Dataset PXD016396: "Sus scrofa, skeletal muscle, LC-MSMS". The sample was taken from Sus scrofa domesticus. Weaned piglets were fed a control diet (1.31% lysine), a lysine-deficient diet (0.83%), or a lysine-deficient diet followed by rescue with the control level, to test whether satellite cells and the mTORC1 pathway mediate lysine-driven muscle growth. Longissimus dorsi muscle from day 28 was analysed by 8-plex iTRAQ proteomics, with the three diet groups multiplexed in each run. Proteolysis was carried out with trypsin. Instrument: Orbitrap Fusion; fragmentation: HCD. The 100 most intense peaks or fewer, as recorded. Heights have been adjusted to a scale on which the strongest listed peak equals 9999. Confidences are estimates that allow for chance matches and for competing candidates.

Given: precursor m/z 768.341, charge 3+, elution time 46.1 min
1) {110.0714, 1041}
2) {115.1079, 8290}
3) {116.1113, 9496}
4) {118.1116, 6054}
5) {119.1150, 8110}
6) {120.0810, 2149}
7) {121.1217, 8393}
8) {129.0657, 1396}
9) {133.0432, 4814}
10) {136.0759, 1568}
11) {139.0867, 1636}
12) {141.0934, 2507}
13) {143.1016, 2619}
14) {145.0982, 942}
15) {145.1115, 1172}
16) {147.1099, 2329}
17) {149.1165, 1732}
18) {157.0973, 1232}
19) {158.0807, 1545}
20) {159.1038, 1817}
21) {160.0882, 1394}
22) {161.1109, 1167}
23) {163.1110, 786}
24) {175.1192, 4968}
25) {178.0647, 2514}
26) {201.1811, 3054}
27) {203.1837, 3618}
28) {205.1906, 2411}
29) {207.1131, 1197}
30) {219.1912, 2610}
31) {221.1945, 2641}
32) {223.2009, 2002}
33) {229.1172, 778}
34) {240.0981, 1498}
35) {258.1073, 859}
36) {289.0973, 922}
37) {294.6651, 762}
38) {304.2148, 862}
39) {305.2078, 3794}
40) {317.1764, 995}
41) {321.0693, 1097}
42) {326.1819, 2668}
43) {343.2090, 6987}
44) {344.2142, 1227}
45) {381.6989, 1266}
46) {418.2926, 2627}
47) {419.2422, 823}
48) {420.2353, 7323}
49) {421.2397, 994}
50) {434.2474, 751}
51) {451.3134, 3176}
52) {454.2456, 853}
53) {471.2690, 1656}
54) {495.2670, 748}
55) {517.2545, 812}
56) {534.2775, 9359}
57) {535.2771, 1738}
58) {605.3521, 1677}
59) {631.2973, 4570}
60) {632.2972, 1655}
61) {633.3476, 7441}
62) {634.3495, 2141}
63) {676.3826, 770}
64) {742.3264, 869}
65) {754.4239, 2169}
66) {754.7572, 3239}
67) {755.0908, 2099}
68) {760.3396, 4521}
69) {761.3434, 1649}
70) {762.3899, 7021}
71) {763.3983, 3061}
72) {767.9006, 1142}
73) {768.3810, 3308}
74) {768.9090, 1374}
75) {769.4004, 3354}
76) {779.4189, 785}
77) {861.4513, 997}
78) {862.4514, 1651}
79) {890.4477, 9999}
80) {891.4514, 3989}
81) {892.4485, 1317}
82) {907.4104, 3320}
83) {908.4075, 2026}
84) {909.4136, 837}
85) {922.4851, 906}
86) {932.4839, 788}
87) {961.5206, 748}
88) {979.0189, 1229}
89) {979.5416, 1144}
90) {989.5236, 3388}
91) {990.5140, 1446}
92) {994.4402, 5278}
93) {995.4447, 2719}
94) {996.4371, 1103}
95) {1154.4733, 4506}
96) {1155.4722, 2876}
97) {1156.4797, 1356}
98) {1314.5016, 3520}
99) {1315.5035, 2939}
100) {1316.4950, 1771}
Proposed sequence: [iTRAQ8plex]-N[Deamidated]NVEQVC[Carbamidomethyl]C[Carbamidomethyl]SFEC[Carbamidomethyl]QPAR
Reliability: probable
Other possibilities: [iTRAQ8plex]-NN[Deamidated]VEQVC[Carbamidomethyl]C[Carbamidomethyl]SFEC[Carbamidomethyl]QPAR (outside chance)
Positional isomers that this scan does not fully resolve.
Mods: an iTRAQ 8-plex tag on the N-terminus, deamidation on N1, carbamidomethylation on C7, carbamidomethylation on C8 and carbamidomethylation on C12; Calculated monoisotopic mass: 2302.0083 Da; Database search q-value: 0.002; Measured neutral mass: 2302.001 Da; Stretches of unproven order: P14-A15
Assignments (best match): 890.4477 = b5, 116.1113 = tag reporter, 534.2775 = b2, 121.1217 = tag reporter, 115.1079 = tag reporter, 119.1150 = tag reporter, 633.3476 = b3, 420.2353 = b1, 762.3899 = b4, 343.2090 = y3, 118.1116 = tag reporter, 994.4402 = y8, 175.1192 = y1, 133.0432 = imm. C(cam), 631.2973 = y5, 760.3396 = y6, 1154.4733 = y9, 891.4514 = b5+i, 1314.5016 = y10, 989.5236 = b6, 907.4104 = y7, 763.3983 = b4+i, 1315.5035 = y10+i, 1155.4722 = y9+i, 995.4447 = y8+i, 326.1819 = y3-NH3, 634.3495 = b3+i, 908.4075 = y7+i, 535.2771 = b2+i, 605.3521 = a3, 471.2690 = y4, 632.2972 = y5+i, 862.4514 = a5, 761.3434 = y6+i, 240.0981 = int EQ-H2O, 1156.4797 = y9+2i, 892.4485 = b5+2i, 344.2142 = y3+i, 321.0693 = int C[Carbamidomethyl]C[Carbamidomethyl], 421.2397 = b1+i, 289.0973 = int C[Carbamidomethyl]Q, 742.3264 = y6-H2O, 258.1073 = int EQ, 454.2456 = y4-NH3, 909.4136 = y7+2i, 517.2545 = b2-NH3, 229.1172 = int VE, 961.5206 = a6